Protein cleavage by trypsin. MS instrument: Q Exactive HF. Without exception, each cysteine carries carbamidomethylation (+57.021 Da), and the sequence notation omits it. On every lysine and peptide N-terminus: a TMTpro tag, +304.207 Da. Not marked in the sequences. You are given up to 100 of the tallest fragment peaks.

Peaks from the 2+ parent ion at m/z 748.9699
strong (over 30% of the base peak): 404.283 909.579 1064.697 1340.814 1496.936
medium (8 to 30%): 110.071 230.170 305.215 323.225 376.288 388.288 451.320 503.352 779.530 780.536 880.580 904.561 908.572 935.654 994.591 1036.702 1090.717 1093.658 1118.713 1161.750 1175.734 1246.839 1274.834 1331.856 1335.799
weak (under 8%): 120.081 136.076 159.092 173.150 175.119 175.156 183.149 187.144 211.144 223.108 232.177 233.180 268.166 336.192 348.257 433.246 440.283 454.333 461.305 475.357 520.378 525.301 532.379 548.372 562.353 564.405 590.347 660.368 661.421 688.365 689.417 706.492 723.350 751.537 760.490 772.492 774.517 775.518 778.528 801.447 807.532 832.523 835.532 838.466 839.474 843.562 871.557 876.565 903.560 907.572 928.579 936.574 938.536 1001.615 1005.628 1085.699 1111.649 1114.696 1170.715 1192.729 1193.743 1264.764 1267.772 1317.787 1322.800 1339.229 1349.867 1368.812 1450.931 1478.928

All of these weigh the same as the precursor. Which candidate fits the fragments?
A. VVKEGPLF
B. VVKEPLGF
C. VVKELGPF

B (VVKEPLGF). Matching b and y ions: 8 for A, 12 for B and 8 for C.

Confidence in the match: confident, 99%
Identified fragments:
1496.936,precursor+
1064.697,b(4)+
404.283,b(1)+
1274.834,b(6)+
503.352,b(2)+
305.215,intact tag
1246.839,a(6)+
1093.658,y(7)+
935.654,b(3)+
994.591,y(6)+
376.288,a(1)+
1161.750,b(5)+
1036.702,a(4)+
1331.856,b(7)+
120.081,imm F
433.246,y(4)+
661.421,int(VKE)
475.357,a(2)+
223.108,y(2)+
772.492,int(KEPL)
268.166,int(PLG)
336.192,y(3)+